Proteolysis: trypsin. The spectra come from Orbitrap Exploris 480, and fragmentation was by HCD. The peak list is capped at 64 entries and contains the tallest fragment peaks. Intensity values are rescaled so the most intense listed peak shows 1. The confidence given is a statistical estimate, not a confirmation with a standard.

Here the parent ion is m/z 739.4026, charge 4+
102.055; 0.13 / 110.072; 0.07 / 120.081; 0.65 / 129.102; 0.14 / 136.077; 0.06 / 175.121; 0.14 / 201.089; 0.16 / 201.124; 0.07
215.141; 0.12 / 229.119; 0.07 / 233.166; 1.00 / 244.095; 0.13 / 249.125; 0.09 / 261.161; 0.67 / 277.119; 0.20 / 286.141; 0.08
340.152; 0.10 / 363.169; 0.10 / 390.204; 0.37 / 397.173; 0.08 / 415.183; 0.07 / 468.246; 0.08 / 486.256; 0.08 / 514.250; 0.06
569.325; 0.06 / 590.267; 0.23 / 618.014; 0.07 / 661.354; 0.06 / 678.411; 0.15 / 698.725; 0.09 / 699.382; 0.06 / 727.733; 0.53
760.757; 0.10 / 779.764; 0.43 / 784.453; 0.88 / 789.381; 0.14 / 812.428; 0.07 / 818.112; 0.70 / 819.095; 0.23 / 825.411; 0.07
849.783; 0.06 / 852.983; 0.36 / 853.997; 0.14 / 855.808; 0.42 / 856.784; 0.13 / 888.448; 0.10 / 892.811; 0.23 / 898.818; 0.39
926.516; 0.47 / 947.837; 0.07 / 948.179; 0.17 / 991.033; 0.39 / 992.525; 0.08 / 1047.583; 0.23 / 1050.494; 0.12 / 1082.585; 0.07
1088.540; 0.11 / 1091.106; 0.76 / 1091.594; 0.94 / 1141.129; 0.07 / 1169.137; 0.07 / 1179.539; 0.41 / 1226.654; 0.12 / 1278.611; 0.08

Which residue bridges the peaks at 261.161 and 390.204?
For a gap of 129.043, the match is glutamate (E), with residue mass 129.043.

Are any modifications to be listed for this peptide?
No, nothing to report.

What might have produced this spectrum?
LFELDGVSLEFHPDALRTVAQEALKR, probability 0.99

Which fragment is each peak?
233.166 (a2), 784.453 (y14++), 1091.106 (y19++), 818.112 (y22+++), 261.161 (b2), 120.081 (F immonium), 727.733 (y19+++), 926.516 (y16++), 779.764 (y21+++), 855.808 (y23+++), 991.033 (y17++), 898.818 (y24+++), 390.204 (b3), 852.983 (y15++), 1047.583 (y18++), 277.119 (FE internal), 948.179 (y25+++ iso1), 201.089 (EA internal), 678.411 (y12++), 175.121 (y1), 102.055 (E immonium), 1226.654 (y22++), 760.757 (y20+++), 698.725 (y18+++), 249.125 (FE-CO internal), 286.141 (LDG internal), 201.124 (SL internal), 1082.585 (y19-NH3++), 1169.137 (y21++), 229.119 (LD internal), 947.837 (y25+++), 415.183 (ELDG internal), 618.014 (y16+++), 110.072 (H immonium)

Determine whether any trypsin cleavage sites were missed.
missed=2; after R17 and K25.